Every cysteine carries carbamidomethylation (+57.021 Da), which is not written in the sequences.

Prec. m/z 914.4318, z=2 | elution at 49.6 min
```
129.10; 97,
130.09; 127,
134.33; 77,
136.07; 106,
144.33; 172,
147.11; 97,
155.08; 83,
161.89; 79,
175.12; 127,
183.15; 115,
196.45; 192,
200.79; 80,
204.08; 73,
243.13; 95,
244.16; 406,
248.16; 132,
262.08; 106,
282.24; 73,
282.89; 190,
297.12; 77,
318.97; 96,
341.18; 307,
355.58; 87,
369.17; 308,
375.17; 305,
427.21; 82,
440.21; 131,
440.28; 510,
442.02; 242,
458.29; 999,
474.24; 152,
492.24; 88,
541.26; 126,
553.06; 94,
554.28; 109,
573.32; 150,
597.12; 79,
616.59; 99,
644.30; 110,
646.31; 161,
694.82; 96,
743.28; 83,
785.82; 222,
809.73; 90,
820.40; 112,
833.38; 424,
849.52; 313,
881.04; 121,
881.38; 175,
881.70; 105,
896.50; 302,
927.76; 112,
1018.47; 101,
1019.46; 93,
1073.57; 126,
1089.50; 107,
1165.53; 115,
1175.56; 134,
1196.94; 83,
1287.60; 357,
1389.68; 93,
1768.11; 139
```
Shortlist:
1. [Gln->pyro-Glu]-QTGVATPTAGQPQCEATK (90%)
PTMs: cyclisation to pyroglutamate on the N-terminus
Precursor mass error: +1.2 ppm
Explained intensity: 24%
Bonds covered: 7 of 17
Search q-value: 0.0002
Protein match: Rho guanine nucleotide exchange factor (GEF) 16 (ARHGEF16, A0A671TJD4)
Location: 611-628
Species: Sparus aurata
Order taken from the database: Q1-V4, P7-T8, A9-Q11, P12-A16
Fragment assignments: y1-H2O+ at 129.10; y1-NH3+ at 130.09; y1+ at 147.11; y2+ at 248.16; a4+ at 341.18; b4+ at 369.17; b5+ at 440.21; b6+ at 541.26; y12++ at 644.30; y13++ at 694.82; y7+ at 833.38; y10+ at 1089.50; y12+ at 1287.60

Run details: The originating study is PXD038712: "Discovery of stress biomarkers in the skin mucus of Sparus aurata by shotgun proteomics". The sample was prepared from Sparus aurata. Recorded for this sample: material: skin mucus; treatment: hypoxia. The sample was digested using trypsin. What were the spectra measured on? Q Exactive.